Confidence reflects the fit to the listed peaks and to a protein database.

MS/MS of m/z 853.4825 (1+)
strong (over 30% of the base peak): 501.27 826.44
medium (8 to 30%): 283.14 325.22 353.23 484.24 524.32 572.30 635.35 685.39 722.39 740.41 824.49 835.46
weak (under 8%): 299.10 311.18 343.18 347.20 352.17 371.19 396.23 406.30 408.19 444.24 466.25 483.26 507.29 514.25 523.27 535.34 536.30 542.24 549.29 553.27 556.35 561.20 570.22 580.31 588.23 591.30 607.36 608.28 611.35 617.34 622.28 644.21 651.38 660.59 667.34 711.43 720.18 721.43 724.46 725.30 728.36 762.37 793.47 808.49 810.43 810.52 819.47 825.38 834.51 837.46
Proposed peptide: LPAAPGQSI
P(correct): 0.80
Competing matches: APALPGQVT - 0.15
More than one sequence is compatible with the scan.
Observed mass: 852.475 Da
Fragment annotation for the first candidate:
internal PGQ	283.14
a4	325.22
y3	347.20
b4	353.23
y5-H2O	483.26
y5-NH3	484.24
y5	501.27
b6	507.29
y6	572.30
a7	607.36
b7-H2O	617.34
b7	635.35
b8	722.39
y8	740.41
parent-H2O	835.46

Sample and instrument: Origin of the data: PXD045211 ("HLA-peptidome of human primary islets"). The specimen is from Homo sapiens. Islets lysed by bead beating in IGEPAL buffer; HLA-I complexes immunoprecipitated with W6/32 beads, peptides acid-eluted, 5 kDa filtered, C18 cleaned; nanoElute Aurora C18 60 min gradient on timsTOF SCP, DDA-PASEF. Experimental condition: material: pancreatic islets; clinical group: non-diabetic donor; treatment: none (untreated); extract: HLA class I-bound peptides (W6/32 immunoprecipitation). The peptides were measured without protease digestion. MS instrument: timsTOF SCP.